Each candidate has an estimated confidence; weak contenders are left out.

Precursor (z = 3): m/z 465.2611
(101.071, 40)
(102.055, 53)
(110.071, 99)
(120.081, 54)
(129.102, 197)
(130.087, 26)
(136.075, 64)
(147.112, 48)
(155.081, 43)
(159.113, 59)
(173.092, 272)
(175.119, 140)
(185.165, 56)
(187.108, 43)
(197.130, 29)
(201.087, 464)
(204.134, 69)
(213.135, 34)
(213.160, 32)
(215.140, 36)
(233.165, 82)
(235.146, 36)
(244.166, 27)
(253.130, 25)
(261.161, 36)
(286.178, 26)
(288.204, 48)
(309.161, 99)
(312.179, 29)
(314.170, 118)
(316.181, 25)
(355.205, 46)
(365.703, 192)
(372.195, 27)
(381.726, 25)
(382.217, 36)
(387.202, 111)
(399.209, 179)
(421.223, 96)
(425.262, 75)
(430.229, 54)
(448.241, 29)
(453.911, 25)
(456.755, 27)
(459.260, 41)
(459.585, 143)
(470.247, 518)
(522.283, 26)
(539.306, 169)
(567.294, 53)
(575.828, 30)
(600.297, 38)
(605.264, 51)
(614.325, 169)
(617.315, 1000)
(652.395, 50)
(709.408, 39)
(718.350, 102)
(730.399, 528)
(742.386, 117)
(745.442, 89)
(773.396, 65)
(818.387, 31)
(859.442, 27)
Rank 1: LRQTDQLNHLR - 99%
Molecular formula: C58H100N22O18
Calculated mass: 1392.7586 Da
Error: +2.1 ppm
Explained intensity: 18%
Backbone bonds with an ion: 7 of 10
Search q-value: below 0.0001
From protein: RNA helicase (Amuc_0808, B2UQA6)
Location: 1009-1019
Species: Akkermansia muciniphila
Neutral mass: 1392.761 Da
Residues the ladder does not order: L1-T4
Assignments:
101.071 → imm(Q)
110.071 → imm(H)
175.119 → y1
213.135 → y3++
288.204 → y2
382.217 → y6-NH3++
425.262 → y3
448.241 → y7++
459.260 → precursor-H2O+++
459.585 → precursor-NH3+++
522.283 → y4-NH3
539.306 → y4
614.325 → b5
652.395 → y5
742.386 → b6
Likely co-fragmented peptide: AEIFASHR, charge 2, m/z 465.74; its peaks: b2 201.087, y2 312.179, b3 314.170, y3 399.209, y4 470.247, y5 617.315, y6 730.399, y7 859.442

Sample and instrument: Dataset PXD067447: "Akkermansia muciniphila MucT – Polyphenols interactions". Sample source (organism): Akkermansia muciniphila ATCC BAA-835. The sample: strain: MucT (ATCC BAA-835); material: cells; medium: basal medium; treatment: vehicle control; time: 12 h. For digestion, trypsin was used. Setup: Orbitrap Exploris 480, HCD.